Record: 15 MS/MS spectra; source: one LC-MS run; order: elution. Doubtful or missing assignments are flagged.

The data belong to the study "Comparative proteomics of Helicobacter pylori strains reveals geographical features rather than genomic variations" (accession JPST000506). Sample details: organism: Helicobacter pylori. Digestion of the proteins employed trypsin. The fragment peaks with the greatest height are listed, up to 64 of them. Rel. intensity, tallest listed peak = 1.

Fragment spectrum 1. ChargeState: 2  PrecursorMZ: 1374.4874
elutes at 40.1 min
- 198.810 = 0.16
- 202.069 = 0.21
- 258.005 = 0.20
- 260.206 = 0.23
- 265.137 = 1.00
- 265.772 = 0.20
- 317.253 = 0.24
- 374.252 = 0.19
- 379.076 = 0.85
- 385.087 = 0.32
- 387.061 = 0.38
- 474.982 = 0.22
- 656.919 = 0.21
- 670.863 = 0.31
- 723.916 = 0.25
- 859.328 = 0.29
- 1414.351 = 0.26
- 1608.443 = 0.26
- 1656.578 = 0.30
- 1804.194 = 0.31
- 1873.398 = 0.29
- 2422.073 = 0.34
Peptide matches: not identified
Neutral mass: 2746.960 Da

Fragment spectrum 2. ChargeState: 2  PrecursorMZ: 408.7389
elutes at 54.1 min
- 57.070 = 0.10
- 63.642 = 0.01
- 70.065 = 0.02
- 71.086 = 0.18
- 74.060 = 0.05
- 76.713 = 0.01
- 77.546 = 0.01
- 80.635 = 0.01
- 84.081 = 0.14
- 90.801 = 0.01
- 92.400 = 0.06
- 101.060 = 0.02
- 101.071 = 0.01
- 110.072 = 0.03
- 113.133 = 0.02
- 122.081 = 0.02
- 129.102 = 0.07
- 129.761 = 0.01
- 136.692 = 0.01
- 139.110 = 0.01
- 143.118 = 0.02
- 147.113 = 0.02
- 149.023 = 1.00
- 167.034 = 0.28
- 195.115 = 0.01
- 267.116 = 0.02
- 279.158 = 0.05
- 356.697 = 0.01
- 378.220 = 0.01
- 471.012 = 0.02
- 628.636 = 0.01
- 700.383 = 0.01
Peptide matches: unidentified
Neutral mass: 815.463 Da

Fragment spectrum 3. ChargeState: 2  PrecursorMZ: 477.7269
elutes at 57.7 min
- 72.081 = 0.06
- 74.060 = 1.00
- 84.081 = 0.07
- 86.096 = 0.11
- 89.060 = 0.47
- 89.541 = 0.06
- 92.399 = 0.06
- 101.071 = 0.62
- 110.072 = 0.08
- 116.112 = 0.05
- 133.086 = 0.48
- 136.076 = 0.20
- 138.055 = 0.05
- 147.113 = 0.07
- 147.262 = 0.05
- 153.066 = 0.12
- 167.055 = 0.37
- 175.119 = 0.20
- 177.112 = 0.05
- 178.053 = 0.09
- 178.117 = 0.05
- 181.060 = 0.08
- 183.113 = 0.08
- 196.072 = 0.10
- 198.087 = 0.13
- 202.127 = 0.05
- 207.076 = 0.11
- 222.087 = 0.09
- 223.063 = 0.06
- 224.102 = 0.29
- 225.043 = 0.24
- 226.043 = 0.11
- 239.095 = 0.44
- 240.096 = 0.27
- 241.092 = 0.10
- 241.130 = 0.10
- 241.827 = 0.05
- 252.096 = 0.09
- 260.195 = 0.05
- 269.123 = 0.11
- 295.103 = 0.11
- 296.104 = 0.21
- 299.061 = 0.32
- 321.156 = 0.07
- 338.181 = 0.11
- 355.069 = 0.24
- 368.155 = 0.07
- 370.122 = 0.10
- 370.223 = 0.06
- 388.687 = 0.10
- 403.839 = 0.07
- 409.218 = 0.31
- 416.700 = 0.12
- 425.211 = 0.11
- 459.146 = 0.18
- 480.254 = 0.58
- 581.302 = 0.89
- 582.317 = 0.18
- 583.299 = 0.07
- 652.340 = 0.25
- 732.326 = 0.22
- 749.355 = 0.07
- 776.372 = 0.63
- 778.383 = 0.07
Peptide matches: no confident match
Neutral mass: 953.439 Da

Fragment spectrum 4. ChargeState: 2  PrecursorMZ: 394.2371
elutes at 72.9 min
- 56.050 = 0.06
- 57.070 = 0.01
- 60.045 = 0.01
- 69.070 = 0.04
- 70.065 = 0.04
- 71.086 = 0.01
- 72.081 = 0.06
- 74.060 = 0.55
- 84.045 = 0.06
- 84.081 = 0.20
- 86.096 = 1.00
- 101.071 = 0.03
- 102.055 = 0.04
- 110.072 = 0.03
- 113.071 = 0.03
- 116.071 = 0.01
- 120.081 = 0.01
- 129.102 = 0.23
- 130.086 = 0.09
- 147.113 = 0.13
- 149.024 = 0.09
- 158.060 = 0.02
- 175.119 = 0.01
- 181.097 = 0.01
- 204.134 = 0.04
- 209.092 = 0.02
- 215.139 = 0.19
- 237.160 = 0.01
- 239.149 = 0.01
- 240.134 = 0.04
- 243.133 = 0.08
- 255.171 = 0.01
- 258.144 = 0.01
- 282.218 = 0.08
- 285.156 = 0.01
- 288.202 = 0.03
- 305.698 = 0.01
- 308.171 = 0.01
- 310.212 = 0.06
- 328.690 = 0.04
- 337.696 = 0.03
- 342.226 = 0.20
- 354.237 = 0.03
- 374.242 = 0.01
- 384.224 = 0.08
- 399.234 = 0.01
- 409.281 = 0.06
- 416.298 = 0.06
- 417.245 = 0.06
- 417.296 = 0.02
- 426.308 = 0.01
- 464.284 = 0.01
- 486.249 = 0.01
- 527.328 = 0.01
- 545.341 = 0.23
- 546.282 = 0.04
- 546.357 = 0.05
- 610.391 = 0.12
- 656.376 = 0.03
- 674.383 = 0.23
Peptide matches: {"LEKAAQK": "moderate"}
Neutral mass: 786.460 Da
Fragment ions: 84.05 (E-H2O immonium) | 84.08 (K-NH3 immonium) | 86.10 (L/I immonium) | 101.07 (Q immonium) | 102.06 (E immonium) | 129.10 (y1-H2O) | 130.09 (y1-NH3) | 147.11 (y1) | 215.14 (a2) | 243.13 (b2) | 258.14 (y2-NH3) | 328.69 (y6-H2O²⁺) | 337.70 (y6²⁺) | 399.23 (y4-H2O) | 417.25 (y4) | 545.34 (y5) | 656.38 (y6-H2O) | 674.38 (y6)

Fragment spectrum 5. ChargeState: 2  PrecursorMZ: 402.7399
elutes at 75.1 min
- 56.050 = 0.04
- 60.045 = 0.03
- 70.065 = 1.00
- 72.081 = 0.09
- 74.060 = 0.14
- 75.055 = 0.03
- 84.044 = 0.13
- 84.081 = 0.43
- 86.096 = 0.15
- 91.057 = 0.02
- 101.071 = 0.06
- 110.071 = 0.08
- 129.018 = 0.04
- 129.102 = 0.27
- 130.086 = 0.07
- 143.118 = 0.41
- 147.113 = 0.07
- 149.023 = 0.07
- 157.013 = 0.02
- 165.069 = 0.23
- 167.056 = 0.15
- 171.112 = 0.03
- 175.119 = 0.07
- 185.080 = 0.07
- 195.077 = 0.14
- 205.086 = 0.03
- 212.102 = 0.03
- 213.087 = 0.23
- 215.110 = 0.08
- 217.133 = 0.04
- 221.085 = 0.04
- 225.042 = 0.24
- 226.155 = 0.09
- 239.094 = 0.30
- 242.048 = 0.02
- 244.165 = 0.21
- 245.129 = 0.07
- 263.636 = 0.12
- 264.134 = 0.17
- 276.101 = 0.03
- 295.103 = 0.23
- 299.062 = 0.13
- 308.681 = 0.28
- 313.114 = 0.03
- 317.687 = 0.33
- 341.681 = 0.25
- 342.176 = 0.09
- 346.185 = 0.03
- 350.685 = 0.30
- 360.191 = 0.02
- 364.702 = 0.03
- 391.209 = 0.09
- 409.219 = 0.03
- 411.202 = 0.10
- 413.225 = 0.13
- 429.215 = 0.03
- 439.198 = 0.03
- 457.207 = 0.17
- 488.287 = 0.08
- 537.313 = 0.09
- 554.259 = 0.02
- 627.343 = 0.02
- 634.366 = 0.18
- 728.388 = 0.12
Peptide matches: {"GIPKSFR": "very low"}
Neutral mass: 803.465 Da
Fragment ions: 60.05 (S immonium) | 70.07 (P immonium) | 84.08 (K-NH3 immonium) | 86.10 (L/I immonium) | 143.12 (a2) | 171.11 (b2) | 175.12 (y1) | 308.68 (y5-H2O²⁺) | 317.69 (y5²⁺) | 391.21 (y3-H2O) | 409.22 (y3) | 537.31 (y4) | 634.37 (y5)

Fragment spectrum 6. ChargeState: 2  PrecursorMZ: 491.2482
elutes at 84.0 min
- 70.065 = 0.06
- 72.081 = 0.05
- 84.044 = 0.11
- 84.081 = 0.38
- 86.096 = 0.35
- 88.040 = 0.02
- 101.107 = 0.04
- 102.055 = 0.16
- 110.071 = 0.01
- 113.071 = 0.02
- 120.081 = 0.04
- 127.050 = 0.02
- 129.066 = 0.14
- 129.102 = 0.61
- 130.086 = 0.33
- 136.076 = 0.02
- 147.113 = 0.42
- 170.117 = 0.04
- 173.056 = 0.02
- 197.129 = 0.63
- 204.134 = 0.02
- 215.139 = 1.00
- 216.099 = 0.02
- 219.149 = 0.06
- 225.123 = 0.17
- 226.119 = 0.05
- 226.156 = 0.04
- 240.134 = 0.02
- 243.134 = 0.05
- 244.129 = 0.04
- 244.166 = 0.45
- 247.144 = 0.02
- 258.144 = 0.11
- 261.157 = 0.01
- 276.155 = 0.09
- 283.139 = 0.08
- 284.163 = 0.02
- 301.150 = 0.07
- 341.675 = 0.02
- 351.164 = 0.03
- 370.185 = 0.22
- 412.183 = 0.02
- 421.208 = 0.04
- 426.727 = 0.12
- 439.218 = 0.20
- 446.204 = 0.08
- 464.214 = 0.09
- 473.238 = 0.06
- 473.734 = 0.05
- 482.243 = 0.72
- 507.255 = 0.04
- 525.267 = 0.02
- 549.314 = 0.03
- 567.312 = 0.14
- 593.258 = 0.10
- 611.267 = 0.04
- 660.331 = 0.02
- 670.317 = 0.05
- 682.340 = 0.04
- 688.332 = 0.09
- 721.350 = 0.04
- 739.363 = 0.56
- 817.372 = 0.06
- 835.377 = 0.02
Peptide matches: {"EIGDKYEK": "very high"}
Modified residues: none | Cleavages seen: 7 of 7 | Neutral mass: 980.482 Da
Fragment ions: 84.04 (E-H2O immonium) | 84.08 (K-NH3 immonium) | 86.10 (L/I immonium) | 88.04 (D immonium) | 101.11 (K immonium) | 102.06 (a1) | 129.10 (y1-H2O) | 130.09 (y1-NH3) | 136.08 (Y immonium) | 147.11 (y1) | 173.06 (internal GD) | 215.14 (a2) | 225.12 (b2-H2O) | 243.13 (b2) | 244.13 (internal DK) | 258.14 (y2-H2O) | 276.16 (y2) | 284.16 (y4²⁺) | 301.15 (internal GDK) | 341.68 (y5²⁺) | 370.19 (y6²⁺) | 421.21 (y3-H2O) | 426.73 (y7²⁺) | 439.22 (y3) | 464.21 (internal GDKY) | 482.24 (precursor-H2O²⁺) | 525.27 (b5-H2O) | 567.31 (y4) | 682.34 (y5) | 688.33 (b6-H2O) | 721.35 (y6-H2O) | 739.36 (y6) | 817.37 (b7-H2O) | 835.38 (b7)

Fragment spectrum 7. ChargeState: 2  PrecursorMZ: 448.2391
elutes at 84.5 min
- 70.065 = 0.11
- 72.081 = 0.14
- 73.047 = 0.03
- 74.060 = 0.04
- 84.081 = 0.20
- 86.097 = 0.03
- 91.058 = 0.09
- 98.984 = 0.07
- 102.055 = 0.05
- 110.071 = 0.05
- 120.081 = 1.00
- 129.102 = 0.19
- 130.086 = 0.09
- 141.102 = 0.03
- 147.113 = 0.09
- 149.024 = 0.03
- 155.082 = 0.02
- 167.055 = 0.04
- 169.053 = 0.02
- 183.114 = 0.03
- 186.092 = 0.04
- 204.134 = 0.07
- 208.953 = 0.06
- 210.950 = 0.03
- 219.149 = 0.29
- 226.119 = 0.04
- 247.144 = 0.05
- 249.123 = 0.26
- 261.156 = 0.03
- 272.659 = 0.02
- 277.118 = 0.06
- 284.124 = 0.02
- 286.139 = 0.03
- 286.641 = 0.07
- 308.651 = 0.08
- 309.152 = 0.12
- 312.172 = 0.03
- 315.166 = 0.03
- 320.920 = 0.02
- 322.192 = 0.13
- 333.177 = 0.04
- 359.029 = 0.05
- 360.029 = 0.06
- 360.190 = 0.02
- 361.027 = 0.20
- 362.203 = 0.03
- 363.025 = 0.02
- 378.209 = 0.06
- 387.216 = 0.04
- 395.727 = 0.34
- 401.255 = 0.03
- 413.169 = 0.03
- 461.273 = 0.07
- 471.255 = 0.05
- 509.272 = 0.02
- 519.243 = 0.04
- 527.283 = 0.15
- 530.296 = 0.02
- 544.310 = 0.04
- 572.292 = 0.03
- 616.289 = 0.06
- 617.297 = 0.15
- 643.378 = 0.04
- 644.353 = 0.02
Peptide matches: unidentified
Neutral mass: 894.464 Da

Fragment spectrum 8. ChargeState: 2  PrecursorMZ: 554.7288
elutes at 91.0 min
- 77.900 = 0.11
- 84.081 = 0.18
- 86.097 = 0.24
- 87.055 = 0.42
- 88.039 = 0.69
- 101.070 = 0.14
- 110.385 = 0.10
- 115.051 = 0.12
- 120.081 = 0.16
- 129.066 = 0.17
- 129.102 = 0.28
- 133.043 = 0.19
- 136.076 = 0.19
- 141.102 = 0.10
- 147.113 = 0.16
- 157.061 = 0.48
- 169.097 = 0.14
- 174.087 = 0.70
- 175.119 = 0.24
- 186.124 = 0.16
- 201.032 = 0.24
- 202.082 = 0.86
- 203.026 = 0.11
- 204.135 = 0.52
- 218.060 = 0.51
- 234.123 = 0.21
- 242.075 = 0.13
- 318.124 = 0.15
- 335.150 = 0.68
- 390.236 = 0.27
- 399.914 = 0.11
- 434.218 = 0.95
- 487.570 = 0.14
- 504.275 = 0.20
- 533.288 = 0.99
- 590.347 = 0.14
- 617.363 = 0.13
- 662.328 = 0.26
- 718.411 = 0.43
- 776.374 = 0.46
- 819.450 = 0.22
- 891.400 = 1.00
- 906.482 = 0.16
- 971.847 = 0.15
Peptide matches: {"GC[Carbamidomethyl]DNEVVC[Carbamidomethyl]R": "very high"}
Modified residues: carbamidomethylation on C2 and carbamidomethylation on C8 | Cleavages seen: 7 of 8 | Neutral mass: 1107.443 Da
Fragment ions: 87.06 (N immonium) | 88.04 (D immonium) | 133.04 (C(cam) immonium) | 175.12 (y1) | 218.06 (b2) | 318.12 (y2-NH3) | 335.15 (y2) | 434.22 (y3) | 533.29 (y4) | 662.33 (y5) | 776.37 (y6) | 891.40 (y7)

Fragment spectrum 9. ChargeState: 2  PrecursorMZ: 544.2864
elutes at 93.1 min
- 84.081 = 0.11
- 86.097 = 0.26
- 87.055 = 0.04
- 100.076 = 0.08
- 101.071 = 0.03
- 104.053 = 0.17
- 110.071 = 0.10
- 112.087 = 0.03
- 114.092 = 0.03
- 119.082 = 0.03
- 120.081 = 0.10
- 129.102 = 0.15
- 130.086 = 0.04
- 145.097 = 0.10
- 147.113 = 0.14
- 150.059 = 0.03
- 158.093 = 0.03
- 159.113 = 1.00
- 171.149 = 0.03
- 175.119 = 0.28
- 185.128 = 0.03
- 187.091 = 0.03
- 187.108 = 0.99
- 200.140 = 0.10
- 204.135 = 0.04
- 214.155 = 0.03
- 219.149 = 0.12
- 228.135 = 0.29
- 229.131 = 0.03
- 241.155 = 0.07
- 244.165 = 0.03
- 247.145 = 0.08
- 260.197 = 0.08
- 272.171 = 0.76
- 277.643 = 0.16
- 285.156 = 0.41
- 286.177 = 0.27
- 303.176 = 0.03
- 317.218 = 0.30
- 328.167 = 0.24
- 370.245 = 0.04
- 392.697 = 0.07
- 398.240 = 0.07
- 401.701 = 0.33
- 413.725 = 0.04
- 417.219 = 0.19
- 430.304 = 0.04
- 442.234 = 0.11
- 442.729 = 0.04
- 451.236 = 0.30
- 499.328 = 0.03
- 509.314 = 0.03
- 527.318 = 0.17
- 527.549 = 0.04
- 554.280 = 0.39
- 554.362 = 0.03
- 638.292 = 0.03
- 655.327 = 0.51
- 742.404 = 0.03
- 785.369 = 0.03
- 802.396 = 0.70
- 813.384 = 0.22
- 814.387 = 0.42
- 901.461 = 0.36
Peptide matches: {"SVVFTHNQR": "very high"}
Modified residues: none | Cleavages seen: 7 of 8 | Neutral mass: 1086.558 Da
Fragment ions: 87.06 (N immonium) | 101.07 (Q immonium) | 110.07 (H immonium) | 112.09 (R-NH3 immonium) | 120.08 (F immonium) | 158.09 (y1-NH3) | 159.11 (a2) | 175.12 (y1) | 187.11 (b2) | 219.15 (internal VF-CO) | 247.15 (internal VF) | 277.64 (y4²⁺) | 286.18 (b3) | 303.18 (y2) | 328.17 (y5²⁺) | 392.70 (y6-H2O²⁺) | 401.70 (y6²⁺) | 417.22 (y3) | 442.23 (y7-H2O²⁺) | 451.24 (y7²⁺) | 554.28 (y4) | 655.33 (y5) | 785.37 (y6-NH3) | 802.40 (y6) | 901.46 (y7)

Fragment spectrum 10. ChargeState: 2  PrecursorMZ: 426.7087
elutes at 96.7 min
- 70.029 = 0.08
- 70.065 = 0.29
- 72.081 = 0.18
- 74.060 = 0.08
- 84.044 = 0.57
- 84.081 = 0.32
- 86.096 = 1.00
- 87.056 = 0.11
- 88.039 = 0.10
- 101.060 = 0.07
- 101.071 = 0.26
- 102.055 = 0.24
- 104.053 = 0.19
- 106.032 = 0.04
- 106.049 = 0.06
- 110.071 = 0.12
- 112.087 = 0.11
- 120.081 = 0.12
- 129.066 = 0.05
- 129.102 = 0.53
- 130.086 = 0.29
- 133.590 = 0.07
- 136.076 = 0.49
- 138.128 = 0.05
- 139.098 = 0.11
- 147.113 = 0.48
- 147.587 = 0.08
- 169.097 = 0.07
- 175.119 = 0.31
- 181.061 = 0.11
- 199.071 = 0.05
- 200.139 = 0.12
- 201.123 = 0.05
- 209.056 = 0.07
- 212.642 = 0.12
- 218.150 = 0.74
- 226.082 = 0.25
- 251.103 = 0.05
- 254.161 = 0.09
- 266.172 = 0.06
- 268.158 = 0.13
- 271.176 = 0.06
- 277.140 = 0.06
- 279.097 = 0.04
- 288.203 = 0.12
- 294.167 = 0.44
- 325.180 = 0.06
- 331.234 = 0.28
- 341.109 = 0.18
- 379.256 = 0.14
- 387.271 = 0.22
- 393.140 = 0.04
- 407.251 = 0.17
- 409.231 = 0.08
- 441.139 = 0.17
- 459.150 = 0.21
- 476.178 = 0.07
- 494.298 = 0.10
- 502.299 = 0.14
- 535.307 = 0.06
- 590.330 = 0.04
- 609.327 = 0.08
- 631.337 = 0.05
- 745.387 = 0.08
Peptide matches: {"ENDYIAK": "high"}
Modified residues: none | Cleavages seen: 5 of 6 | Neutral mass: 851.403 Da
Fragment ions: 84.04 (E-H2O immonium) | 84.08 (K-NH3 immonium) | 86.10 (L/I immonium) | 87.06 (N immonium) | 88.04 (D immonium) | 102.06 (a1) | 129.10 (y1-H2O) | 130.09 (y1-NH3) | 136.08 (Y immonium) | 147.11 (y1) | 200.14 (y2-H2O) | 201.12 (y2-NH3) | 218.15 (y2) | 226.08 (b2-H2O) | 331.23 (y3) | 341.11 (b3-H2O) | 393.14 (internal NDY) | 494.30 (y4) | 609.33 (y5)

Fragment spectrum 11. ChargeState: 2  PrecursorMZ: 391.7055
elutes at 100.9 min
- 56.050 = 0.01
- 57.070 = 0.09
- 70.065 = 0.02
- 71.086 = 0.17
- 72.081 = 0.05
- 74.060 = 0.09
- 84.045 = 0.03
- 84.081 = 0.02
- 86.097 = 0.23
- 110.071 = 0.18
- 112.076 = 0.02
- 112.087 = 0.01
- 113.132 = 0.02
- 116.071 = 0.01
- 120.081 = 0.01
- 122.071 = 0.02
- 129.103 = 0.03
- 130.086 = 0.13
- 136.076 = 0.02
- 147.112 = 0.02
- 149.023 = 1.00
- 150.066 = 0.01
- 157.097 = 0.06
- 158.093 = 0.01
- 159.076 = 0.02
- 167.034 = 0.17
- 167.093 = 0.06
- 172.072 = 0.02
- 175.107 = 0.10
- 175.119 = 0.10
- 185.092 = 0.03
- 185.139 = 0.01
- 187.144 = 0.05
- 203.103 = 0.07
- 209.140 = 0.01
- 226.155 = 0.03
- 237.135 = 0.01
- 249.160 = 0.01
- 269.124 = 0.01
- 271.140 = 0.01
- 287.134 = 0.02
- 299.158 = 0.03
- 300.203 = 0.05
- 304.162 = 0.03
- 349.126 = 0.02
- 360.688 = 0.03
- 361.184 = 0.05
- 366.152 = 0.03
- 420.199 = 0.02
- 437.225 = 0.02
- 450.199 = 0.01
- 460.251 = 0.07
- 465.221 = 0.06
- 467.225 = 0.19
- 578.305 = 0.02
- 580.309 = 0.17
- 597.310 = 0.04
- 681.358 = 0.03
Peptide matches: {"TTAFNTK": "low"}
Neutral mass: 781.396 Da
Fragment ions: 74.06 (a1) | 84.08 (K-NH3 immonium) | 120.08 (F immonium) | 129.10 (y1-H2O) | 130.09 (y1-NH3) | 147.11 (y1) | 175.11 (a2) | 185.09 (b2-H2O) | 203.10 (b2) | 580.31 (y5) | 681.36 (y6)

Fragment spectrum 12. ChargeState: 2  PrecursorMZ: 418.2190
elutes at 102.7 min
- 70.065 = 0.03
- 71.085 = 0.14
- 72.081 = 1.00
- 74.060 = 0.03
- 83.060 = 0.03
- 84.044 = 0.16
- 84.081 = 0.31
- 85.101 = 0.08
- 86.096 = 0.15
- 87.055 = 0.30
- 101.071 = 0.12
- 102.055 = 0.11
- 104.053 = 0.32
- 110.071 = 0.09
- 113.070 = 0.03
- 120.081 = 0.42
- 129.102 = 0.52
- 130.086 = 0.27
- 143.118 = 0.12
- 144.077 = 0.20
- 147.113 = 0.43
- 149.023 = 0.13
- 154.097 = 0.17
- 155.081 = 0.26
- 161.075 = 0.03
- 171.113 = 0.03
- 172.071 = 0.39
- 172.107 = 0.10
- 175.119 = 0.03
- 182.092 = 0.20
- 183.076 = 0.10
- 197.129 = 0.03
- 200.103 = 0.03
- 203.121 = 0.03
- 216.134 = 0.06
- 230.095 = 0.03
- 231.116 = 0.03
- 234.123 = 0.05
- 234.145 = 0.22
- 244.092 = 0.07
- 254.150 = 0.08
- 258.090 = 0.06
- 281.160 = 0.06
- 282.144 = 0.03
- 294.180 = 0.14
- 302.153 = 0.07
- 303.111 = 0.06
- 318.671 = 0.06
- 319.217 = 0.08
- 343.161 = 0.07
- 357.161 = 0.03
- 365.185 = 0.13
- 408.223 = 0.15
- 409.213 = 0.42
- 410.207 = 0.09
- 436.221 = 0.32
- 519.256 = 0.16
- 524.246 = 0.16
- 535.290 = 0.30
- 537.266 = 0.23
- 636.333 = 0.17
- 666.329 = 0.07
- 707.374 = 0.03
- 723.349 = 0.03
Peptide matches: {"QAVENFK": "very high"}
Modified residues: none | Cleavages seen: 6 of 6 | Neutral mass: 834.423 Da
Fragment ions: 72.08 (V immonium) | 84.04 (E-H2O immonium) | 84.08 (K-NH3 immonium) | 87.06 (N immonium) | 101.07 (a1) | 102.06 (E immonium) | 120.08 (F immonium) | 129.10 (y1-H2O) | 130.09 (y1-NH3) | 143.12 (internal AV-CO) | 147.11 (y1) | 171.11 (internal AV) | 172.11 (a2) | 182.09 (b2-H2O) | 183.08 (b2-NH3) | 200.10 (b2) | 244.09 (internal EN) | 281.16 (b3-H2O) | 282.14 (b3-NH3) | 294.18 (y2) | 318.67 (y5²⁺) | 343.16 (internal VEN) | 408.22 (y3) | 409.21 (precursor-H2O²⁺) | 410.21 (b4-H2O) | 519.26 (y4-H2O) | 524.25 (b5-H2O) | 537.27 (y4) | 636.33 (y5) | 707.37 (y6)

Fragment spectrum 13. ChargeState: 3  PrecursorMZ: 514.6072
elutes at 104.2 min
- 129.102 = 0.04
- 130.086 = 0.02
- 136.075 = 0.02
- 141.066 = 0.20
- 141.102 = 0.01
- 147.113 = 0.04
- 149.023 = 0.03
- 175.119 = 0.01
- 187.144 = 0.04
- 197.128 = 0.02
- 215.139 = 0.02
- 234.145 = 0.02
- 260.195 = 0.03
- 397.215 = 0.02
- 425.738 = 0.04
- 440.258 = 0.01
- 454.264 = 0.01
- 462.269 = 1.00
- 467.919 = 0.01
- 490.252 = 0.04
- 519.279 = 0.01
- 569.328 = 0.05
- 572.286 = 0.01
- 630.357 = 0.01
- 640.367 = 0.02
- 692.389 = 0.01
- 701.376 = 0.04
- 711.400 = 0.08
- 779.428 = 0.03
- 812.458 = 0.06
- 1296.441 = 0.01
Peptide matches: unknown
Neutral mass: 1540.800 Da

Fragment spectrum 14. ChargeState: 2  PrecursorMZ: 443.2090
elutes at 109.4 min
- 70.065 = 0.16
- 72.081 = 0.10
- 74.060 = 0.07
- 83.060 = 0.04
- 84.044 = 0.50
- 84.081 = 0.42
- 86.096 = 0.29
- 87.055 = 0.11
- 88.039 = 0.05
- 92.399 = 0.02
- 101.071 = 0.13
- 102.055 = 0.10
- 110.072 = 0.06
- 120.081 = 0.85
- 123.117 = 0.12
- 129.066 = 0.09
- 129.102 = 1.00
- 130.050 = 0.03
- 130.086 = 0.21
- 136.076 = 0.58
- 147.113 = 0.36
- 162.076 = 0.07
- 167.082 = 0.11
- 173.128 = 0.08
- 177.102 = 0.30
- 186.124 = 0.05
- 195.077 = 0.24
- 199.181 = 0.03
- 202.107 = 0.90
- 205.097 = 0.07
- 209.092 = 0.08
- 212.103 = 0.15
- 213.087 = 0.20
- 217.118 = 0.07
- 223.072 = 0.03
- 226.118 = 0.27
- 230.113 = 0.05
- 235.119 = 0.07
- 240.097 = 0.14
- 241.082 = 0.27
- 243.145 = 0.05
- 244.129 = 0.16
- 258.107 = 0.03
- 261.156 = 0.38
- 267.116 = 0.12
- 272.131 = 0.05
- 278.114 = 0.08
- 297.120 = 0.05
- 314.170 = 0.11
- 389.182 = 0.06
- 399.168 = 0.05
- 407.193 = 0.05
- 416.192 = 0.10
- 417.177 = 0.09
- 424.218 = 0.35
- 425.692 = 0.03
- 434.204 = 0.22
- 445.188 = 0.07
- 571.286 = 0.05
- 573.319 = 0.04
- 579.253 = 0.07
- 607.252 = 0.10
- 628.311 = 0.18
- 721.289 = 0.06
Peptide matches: {"QEGFYNK": "high"}
Modified residues: none | Cleavages seen: 5 of 6 | Neutral mass: 884.403 Da
Fragment ions: 84.04 (E-H2O immonium) | 84.08 (K-NH3 immonium) | 87.06 (N immonium) | 101.07 (a1) | 102.06 (E immonium) | 120.08 (F immonium) | 129.10 (y1-H2O) | 130.09 (y1-NH3) | 136.08 (Y immonium) | 147.11 (y1) | 230.11 (a2) | 240.10 (b2-H2O) | 241.08 (b2-NH3) | 243.15 (y2-H2O) | 244.13 (y2-NH3) | 258.11 (b2) | 261.16 (y2) | 297.12 (b3-H2O) | 407.19 (y3-NH3) | 424.22 (y3) | 434.20 (precursor-H2O²⁺) | 571.29 (y4) | 607.25 (b5-H2O) | 628.31 (y5) | 721.29 (b6-H2O)

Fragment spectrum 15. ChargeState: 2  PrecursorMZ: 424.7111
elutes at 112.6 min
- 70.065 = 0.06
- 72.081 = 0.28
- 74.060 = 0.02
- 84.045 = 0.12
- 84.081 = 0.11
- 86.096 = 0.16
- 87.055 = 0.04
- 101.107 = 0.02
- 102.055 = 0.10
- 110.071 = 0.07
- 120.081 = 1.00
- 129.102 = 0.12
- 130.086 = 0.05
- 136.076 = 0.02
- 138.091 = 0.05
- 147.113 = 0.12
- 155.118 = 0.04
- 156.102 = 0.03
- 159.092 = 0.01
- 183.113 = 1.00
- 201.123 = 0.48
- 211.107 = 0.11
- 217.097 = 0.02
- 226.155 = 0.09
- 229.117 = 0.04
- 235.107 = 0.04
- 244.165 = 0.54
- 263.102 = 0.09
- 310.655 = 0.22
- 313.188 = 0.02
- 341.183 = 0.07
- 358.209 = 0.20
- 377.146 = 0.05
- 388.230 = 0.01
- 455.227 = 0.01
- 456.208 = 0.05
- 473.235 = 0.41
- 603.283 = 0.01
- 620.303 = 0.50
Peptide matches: {"EVFDNPK": "high"}
Modified residues: none | Cleavages seen: 5 of 6 | Neutral mass: 847.408 Da
Fragment ions: 70.07 (P immonium) | 72.08 (V immonium) | 84.05 (E-H2O immonium) | 84.08 (K-NH3 immonium) | 87.06 (N immonium) | 101.11 (K immonium) | 102.06 (a1) | 120.08 (F immonium) | 129.10 (y1-H2O) | 130.09 (y1-NH3) | 147.11 (y1) | 201.12 (a2) | 211.11 (b2-H2O) | 226.16 (y2-H2O) | 229.12 (b2) | 235.11 (internal FD-CO) | 244.17 (y2) | 263.10 (internal FD) | 310.66 (y5²⁺) | 341.18 (y3-NH3) | 358.21 (y3) | 377.15 (internal FDN) | 455.23 (y4-H2O) | 456.21 (y4-NH3) | 473.24 (y4) | 603.28 (y5-NH3) | 620.30 (y5)